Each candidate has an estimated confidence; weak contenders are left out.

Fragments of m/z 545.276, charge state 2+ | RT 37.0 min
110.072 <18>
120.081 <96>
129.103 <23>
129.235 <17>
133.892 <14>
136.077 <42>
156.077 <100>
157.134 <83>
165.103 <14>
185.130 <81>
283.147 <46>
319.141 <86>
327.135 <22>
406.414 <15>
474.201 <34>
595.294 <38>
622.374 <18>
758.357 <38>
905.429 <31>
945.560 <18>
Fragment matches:
110.072	imm. H
120.081	imm. F
136.077	imm. Y
156.077	y1
157.134	a2
185.130	b2
319.141	y2
327.135	int YY
595.294	y4
758.357	y5
905.429	y6
Proposed peptide: LAFYYLYH
Reliability: 99%
PTMs: none | Elemental formula: C57H72N10O12 | Calculated mass: 1088.5331 Da | Bonds covered: 5 of 7 | Source protein: Heterodisulfide reductase (GFC01_12475, A0A6N7ISK2) | Location: 121-128 | Measured neutral mass: 1088.537 Da | Peptide ends: one end was not made by the enzyme | Stretches of unproven order: L1-A2, Y5-L6

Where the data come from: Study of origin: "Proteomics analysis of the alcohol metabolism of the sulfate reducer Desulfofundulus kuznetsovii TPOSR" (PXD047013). The biological source of the sample is Desulfofundulus sp. TPOSR. The sample: strain: TPOSR (DSM 110707); genome: GCF_011393055.1; material: cells; treatment: lactate (20 mM) as electron donor; time: mid-exponential phase. Enzymatic digestion was performed using trypsin. Spectra from Orbitrap Exploris 480, fragmentation method HCD.